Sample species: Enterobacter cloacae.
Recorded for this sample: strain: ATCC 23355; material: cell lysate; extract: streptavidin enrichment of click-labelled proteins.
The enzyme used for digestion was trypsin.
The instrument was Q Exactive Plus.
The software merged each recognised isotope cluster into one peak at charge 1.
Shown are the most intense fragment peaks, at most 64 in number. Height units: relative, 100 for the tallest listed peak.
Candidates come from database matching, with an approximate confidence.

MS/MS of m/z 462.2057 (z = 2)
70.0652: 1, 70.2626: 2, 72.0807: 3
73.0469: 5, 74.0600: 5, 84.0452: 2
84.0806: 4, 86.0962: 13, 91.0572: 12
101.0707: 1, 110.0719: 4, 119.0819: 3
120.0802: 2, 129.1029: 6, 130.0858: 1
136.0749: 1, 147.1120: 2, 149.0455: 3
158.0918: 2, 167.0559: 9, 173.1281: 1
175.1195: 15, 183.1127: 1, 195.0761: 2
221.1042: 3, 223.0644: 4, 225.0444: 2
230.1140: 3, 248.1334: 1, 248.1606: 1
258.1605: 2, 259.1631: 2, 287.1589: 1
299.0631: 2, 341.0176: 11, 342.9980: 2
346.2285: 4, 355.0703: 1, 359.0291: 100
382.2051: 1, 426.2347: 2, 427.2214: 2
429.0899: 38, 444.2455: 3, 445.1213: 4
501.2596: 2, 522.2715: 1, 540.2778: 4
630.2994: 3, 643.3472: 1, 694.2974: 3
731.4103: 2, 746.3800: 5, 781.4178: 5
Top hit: TQEGWM[Oxidation]R
Est. probability: 90%
Mods: oxidation on M6
Formula: C38H58N12O13S
Mass error: +0.2 ppm
Bond coverage: 2 of 6
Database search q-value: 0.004
Neutral mass: 922.397 Da
Order not fixed by the main ion series: T1-Q2, E3-M6
Peak annotations: y1 175.1195; y5 694.2974; b2 230.1140; y1-NH3 158.0918; y2-CH4SO 258.1605; y4-CH4SO 501.2596; y5-CH4SO 630.2994; a1 74.0600; E-H2O immonium 84.0452; Q immonium 101.0707